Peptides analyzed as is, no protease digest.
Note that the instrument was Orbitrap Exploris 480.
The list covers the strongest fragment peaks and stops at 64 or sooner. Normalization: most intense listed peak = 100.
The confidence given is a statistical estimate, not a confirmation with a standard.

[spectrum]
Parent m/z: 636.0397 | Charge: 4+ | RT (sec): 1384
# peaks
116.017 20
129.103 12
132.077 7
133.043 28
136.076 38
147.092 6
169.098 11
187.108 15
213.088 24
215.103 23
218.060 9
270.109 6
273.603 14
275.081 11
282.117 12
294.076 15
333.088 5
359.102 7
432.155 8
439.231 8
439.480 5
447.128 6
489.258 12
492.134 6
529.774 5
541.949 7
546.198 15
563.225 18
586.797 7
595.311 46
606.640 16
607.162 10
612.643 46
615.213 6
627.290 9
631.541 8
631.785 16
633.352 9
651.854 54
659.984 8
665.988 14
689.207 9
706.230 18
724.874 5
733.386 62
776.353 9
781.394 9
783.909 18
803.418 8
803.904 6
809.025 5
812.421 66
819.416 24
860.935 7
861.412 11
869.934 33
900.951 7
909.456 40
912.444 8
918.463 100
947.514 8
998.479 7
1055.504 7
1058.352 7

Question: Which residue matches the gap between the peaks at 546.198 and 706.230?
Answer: The residue matching the gap of 160.032 is cysteine (C) with carbamidomethylation, residue mass 160.031.

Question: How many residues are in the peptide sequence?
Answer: Peptide length = 22 residues.

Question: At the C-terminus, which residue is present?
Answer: Alanine, i.e. A.

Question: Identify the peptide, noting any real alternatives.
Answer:
* VDGC(+57.02)NC(+57.02)PDGTYLNQKGEC(+57.02)VRKA (99%)

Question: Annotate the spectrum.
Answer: 133.043 immonium C(cam); 136.076 immonium Y; 187.108 a2; 213.088 int PD; 215.103 b2; 218.060 int GC(+57.02); 270.109 int PDG; 275.081 int C(+57.02)N; 333.088 int DGC(+57.02); 432.155 b4; 447.128 int DGC(+57.02)N; 489.258 y12^3; 492.134 int GC(+57.02)NC(+57.02); 529.774 y9-NH3^2; 541.949 y14^3; 546.198 b5; 586.797 y10-NH3^2; 595.311 y10^2; 612.643 y16^3; 631.541 p-H2O^4; 631.785 p-NH3^4; 633.352 y5; 651.854 y11^2; 665.988 y17^3; 689.207 b6-NH3; 706.230 b6; 724.874 y12-NH3^2; 733.386 y12^2; 776.353 y20^3; 783.909 y13^2; 803.418 y14-H2O^2; 803.904 y14-NH3^2; 812.421 y14^2; 819.416 y7; 860.935 y15-H2O^2; 869.934 y15^2; 909.456 y16-H2O^2; 918.463 y16^2; 947.514 y8; 998.479 y17^2; 1055.504 y18^2

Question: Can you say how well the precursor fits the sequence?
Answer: The error is +3.6 ppm, given a calculated m/z of 636.0374.

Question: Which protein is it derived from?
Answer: Mucin-6 (MUC6, Q6W4X9), residues 698 to 719.